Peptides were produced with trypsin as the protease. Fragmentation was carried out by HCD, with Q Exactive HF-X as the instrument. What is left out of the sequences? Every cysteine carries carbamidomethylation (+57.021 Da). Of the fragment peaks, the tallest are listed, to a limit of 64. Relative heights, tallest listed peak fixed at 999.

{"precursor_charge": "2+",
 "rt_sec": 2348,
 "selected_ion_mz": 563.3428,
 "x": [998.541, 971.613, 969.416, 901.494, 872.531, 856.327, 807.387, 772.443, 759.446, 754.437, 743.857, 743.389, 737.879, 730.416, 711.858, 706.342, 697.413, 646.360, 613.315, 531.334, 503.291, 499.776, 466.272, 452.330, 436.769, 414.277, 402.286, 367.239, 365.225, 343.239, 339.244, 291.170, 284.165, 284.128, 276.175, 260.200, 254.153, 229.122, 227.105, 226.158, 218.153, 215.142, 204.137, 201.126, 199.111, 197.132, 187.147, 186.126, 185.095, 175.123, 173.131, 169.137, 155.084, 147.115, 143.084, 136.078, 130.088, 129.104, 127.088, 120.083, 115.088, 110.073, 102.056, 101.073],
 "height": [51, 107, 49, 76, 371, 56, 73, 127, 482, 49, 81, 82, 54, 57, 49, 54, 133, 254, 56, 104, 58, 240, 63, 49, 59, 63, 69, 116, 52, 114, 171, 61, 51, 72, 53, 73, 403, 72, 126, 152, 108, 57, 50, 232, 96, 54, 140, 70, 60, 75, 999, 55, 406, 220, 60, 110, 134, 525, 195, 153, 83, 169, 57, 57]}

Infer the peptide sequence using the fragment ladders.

The neutral mass is 1124.671 Da for the 2+ precursor at m/z 563.3428.

With water plus a proton (19.018) as the starting point, the y ladder from the C-terminus reads:
y1 147.115: +128.097 = K
y3 402.286: +255.171 = possibly R + V (order not shown)
y4 531.334: +129.048 = E
y5 646.360: +115.026 = D
y6 759.446: +113.086 = L/I
y7 872.531: +113.085 = L/I
From the end of the y ladder to the whole peptide (MH+): 253.15 = possibly P + R (order not shown)

b series from the N-terminal end, starting value H+ (1.007):
b2 155.084: +154.077 = possibly G + P (order not shown)
b3 254.153: +99.069 = V
b4 367.239: +113.086 = L/I

These steps get as far as [154.077 Da]VLLDE[255.171 Da]K, leaving the gaps open. Read L as L or I.

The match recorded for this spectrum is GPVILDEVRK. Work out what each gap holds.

- GP: calculated 154.074, observed 154.077
- VR: calculated 255.170, observed 255.171
Calculated mass 1124.655 Da; observed 1124.671 Da.

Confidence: 0.99
Marked peaks: 129.104 y1-H2O | 759.446 y6 | 155.084 b2 | 254.153 b3 | 872.531 y7 | 646.360 y5 | 147.115 y1 | 127.088 a2 | 339.244 a4 | 226.158 a3 | 130.088 y1-NH3 | 367.239 b4 | 531.334 y4 | 402.286 y3 | 436.769 y7^2+ | 102.056 imm E